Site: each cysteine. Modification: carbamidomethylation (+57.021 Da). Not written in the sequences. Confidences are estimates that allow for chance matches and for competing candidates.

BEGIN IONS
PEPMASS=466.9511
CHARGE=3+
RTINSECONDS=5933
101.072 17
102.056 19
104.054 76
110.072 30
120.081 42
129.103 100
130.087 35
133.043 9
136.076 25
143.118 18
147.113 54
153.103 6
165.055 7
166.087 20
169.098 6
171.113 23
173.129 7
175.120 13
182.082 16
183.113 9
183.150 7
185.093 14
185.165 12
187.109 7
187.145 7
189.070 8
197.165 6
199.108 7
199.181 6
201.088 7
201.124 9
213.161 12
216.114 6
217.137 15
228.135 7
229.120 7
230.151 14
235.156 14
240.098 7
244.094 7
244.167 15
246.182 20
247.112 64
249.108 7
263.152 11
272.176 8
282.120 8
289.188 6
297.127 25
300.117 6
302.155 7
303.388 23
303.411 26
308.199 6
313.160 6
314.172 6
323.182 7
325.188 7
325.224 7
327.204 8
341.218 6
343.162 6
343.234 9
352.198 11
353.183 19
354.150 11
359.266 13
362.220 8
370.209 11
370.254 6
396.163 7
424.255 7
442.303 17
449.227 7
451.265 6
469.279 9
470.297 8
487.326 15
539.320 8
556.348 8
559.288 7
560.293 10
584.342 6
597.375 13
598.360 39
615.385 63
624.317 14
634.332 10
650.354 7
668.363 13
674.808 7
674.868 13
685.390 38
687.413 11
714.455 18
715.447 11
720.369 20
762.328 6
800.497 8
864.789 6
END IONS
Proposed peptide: TKLVNEVQQLVK
Estimated probability: 0.99
Modified residues: none; Elemental formula: C62H111N17O19; Calculated monoisotopic mass: 1397.8242 Da; Error: +5.2 ppm; Intensity explained: 39%; Backbone bonds with an ion: 10 of 11; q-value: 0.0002; Precursor neutral mass: 1397.831 Da
Labelled peaks: 101.07 = imm Q; 102.06 = imm E; 129.10 = y1-H2O; 130.09 = y1-NH3; 147.11 = y1; 230.15 = b2; 244.17 = y4++; 246.18 = y2; 308.20 = y5++; 325.22 = b3-H2O; 327.20 = int(LVN); 341.22 = int(QLV); 343.16 = int(VNE); 343.23 = b3; 359.27 = y3; 370.21 = int(QQL); 442.30 = b4; 469.28 = int(VQQL); 470.30 = y4-NH3; 487.33 = y4; 539.32 = b5-NH3; 556.35 = b5; 598.36 = y5-NH3; 615.39 = y5; 668.36 = b6-NH3; 685.39 = b6; 714.46 = y6

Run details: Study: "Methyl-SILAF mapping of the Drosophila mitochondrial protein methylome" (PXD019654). The sample was sourced from Drosophila melanogaster. The proteins underwent trypsin digestion. MS2 fragmentation method: HCD.